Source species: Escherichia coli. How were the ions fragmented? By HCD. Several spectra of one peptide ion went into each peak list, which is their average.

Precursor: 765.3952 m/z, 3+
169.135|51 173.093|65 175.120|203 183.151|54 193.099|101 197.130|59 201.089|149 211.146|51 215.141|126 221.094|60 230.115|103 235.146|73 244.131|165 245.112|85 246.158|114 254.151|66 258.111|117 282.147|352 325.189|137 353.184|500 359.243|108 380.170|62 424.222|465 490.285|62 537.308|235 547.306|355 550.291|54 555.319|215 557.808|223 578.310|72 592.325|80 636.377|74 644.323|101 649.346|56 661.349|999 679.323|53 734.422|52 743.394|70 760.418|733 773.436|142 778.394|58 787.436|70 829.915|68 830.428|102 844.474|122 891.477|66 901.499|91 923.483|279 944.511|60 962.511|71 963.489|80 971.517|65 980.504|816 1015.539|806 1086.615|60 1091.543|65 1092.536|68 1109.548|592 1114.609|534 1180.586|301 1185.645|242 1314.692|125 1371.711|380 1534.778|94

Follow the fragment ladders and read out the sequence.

Precursor record: m/z 765.3952 | charge 3+ | neutral mass 2293.164 Da.

y ladder, starting at 19.018 for water plus a proton, read from the C-terminus:
y1 175.120: +156.102 = R
y2 246.158: +71.038 = A
y3 359.243: +113.085 = L/I
y4 490.285: +131.042 = M
y5 547.306: +57.021 = G
y6 661.349: +114.043 = N
y7 760.418: +99.069 = V
y8 923.483: +163.065 = Y
y9 980.504: +57.021 = G
y10 1109.548: +129.044 = E
y11 1180.586: +71.038 = A
Difference between MH+ and the last y ion: 1113.59 = an unread stretch

Starting from a proton (1.007), the b series reads from the N-terminus:
b? 282.147: +281.140 = an unread stretch
b? 353.184: +71.037 = A
b? 424.222: +71.038 = A
b? 537.308: +113.086 = L/I
b? 636.377: +99.069 = V
b? 773.436: +137.059 = H
b? 844.474: +71.038 = A
b? 901.499: +57.025 = G
b? 1015.539: +114.040 = N
b? 1114.609: +99.070 = V
b? 1185.645: +71.036 = A
b? 1314.692: +129.047 = E
b? 1371.711: +57.019 = G
b? 1534.778: +163.067 = Y

Partial sequence: [281.140 Da]AALVHAGNVAEGYVNGMLAR. Read L as L or I.

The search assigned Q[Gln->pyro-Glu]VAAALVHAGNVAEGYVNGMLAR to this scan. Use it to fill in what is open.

The gap of 281.140 is Q[Gln->pyro-Glu]VA, calculated 281.138.
Total: 2293.164 Da calculated, 2293.164 Da from the precursor.

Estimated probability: 99%
Interpreted peaks: 173.09 int. AE-CO | 175.12 y1 | 193.10 b2-H2O | 201.09 int. AE | 221.09 int. GY | 246.16 y2 | 254.15 a3 | 258.11 int. AEG | 282.15 b3 | 325.19 a4 | 353.18 b4 | 359.24 y3 | 380.17 int. HAGN | 424.22 b5 | 490.29 y4 | 537.31 b6 | 547.31 y5 | 557.81 b12++ | 636.38 b7 | 644.32 y6-NH3 | 661.35 y6 | 743.39 y7-NH3 | 760.42 y7 | 773.44 b8 | 829.92 y16++ | 830.43 y16++ iso1 | 844.47 b9 | 901.50 b10 | 923.48 y8 | 962.51 y19-H2O++ | 971.52 y19++ | 980.50 y9 | 1015.54 b11 | 1086.62 a12 | 1091.54 y10-H2O | 1092.54 y10-H2O iso1 | 1109.55 y10 | 1114.61 b12 | 1180.59 y11 | 1185.65 b13 | 1314.69 b14 | 1371.71 b15 | 1534.78 b16